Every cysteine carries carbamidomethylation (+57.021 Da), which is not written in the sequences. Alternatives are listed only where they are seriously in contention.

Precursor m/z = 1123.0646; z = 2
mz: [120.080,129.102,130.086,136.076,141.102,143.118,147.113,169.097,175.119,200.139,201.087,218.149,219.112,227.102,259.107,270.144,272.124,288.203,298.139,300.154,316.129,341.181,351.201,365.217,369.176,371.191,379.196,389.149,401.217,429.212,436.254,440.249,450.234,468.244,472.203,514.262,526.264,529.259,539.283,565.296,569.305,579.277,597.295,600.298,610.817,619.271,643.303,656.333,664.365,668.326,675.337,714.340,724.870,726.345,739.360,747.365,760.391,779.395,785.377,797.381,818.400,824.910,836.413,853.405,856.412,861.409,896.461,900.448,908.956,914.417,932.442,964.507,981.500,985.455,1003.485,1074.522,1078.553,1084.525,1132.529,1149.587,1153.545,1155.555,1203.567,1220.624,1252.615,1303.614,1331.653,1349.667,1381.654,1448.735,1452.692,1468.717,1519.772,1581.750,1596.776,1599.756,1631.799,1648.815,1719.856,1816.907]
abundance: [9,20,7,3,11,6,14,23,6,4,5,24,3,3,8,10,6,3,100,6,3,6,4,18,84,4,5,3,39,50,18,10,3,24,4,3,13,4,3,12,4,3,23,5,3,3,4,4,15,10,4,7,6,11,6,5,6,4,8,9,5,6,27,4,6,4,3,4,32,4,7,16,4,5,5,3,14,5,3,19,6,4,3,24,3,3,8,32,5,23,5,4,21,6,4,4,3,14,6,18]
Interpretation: (pyro)-QFGLPAEAVEAANKGDVEAFAK
How sure: 99%
Formula: C101H153N25O33 | Calculated monoisotopic mass: 2244.1063 Da | Bonds covered: 20 of 21 | Source protein: Proteasomal ubiquitin receptor ADRM1 (ADRM1, Q16186) | Measured neutral mass: 2244.115 Da | Stretches of unproven order: Q1-F2
Matched peaks: 298.14 = internal-PAE, 369.18 = internal-PAEA, 429.21 = b4, 401.22 = a4, 1349.67 = y13, 908.96 = y18^2, 836.41 = y8, 218.15 = y2, 1220.62 = y12, 468.24 = internal-PAEAV, 169.10 = internal-PA, 1448.74 = y14, 1519.77 = y15, 129.10 = y1-18, 1149.59 = y11, 436.25 = y4, 365.22 = y3, 1816.91 = y18, 964.51 = y9, 664.37 = y6, 1078.55 = y10, 147.11 = y1, 1648.82 = y16, 526.26 = b5, 565.30 = y5, 726.35 = b7, 141.10 = internal-PA-28, 797.38 = b8, 120.08 = imm F, 259.11 = b2, 1331.65 = y13-18, 130.09 = y1-17, 932.44 = b19-17^2, 1581.75 = b16, 300.15 = internal-EAV, 272.12 = internal-AEA, 724.87 = y14^2, 1719.86 = y17, 824.91 = y16^2, 760.39 = y15^2, 818.40 = y8-18, 201.09 = internal-AE, 900.45 = y18-17^2, 200.14 = y2-18, 371.19 = internal-AEAV, 675.34 = y13^2, 779.40 = y7, 1631.80 = y16-17, 219.11 = internal-AF, 316.13 = b3, 610.82 = y12^2

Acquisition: The sample was sourced from Homo sapiens. Fragmentation was done with HCD.